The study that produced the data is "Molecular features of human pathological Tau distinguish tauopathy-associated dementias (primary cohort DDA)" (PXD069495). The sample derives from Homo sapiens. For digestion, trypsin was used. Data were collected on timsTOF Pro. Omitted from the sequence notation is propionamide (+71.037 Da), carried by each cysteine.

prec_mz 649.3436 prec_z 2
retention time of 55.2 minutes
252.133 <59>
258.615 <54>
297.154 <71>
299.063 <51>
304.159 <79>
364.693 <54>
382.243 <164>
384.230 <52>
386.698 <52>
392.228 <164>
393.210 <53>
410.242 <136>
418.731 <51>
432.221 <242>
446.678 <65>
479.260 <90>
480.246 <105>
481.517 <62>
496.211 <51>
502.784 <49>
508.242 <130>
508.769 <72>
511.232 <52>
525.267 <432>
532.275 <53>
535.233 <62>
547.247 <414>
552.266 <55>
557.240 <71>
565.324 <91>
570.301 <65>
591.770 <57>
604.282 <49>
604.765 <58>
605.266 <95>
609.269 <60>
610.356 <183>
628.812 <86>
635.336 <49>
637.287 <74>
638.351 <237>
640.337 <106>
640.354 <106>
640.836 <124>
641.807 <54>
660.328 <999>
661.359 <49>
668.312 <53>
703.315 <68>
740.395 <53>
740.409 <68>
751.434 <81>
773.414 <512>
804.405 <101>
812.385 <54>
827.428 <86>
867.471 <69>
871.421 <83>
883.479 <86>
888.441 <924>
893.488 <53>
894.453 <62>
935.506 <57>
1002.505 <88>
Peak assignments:
432.221: y3
547.247: y4
660.328: y5
773.414: y6
888.441: y7
410.242: b4
525.267: b5
638.351: b6
751.434: b7
871.421: y7-17
392.228: b4-18
393.210: b4-17
508.242: b5-17
382.243: a4
610.356: a6
640.337: precursor-18^2
640.836: precursor-17^2
Leading candidate: AQLPDLLS[+27.9949]EQR, probability 80%; AQPLDLLS[+27.9949]EQR, probability 10%